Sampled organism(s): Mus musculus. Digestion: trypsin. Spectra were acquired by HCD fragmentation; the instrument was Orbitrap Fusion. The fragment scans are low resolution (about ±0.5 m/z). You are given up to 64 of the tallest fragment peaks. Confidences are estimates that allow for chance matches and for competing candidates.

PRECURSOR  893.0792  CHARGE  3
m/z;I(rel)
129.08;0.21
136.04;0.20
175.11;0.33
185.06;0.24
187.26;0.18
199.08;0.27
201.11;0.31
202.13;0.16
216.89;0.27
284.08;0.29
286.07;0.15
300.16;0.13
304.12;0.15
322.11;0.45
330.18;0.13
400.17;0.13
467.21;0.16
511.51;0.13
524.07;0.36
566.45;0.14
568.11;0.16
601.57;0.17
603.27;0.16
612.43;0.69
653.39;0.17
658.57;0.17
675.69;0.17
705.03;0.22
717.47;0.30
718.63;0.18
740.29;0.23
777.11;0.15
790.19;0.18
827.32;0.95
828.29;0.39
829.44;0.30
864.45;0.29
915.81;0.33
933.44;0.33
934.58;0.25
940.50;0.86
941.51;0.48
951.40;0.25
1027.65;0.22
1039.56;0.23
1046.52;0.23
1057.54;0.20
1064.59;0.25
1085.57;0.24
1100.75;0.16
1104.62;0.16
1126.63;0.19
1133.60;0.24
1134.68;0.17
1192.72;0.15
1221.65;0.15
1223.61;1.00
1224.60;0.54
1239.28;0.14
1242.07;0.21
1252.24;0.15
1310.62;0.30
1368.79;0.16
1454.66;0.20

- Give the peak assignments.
  175.11 is y1, 322.11 is y2, 524.07 is y4, 653.39 is y5, 740.29 is y6, 827.32 is y7, 940.50 is y8, 1039.56 is y9, 1126.63 is y10, 1223.61 is y11, 612.43 is y11^2, 1310.62 is y12, 717.47 is b6, 864.45 is b7, 951.40 is b8, 1064.59 is b9, 1454.66 is b13, 1252.24 is b23^2, 304.12 is y2-H2O, 933.44 is b8-H2O, 1046.52 is b9-H2O, 1133.60 is b10-H2O, 136.04 is immonium Y, 718.63 is b6 13C, 828.29 is y7 13C, 934.58 is b8-H2O 13C, 941.51 is y8 13C, 1134.68 is b10-H2O 13C, 1224.60 is y11 13C

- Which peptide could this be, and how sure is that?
  TYHSDIFSISSESPSVISSESDFR, near certain, 99%

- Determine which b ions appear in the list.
  b6, b7, b8, b9, b13 and b23.

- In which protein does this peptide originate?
  Tyrosine-protein phosphatase non-receptor type 13 (Ptpn13, Q64512), residues 401 to 424.

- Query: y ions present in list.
  y1, y2, y4, y5, y6, y7, y8, y9, y10, y11 and y12.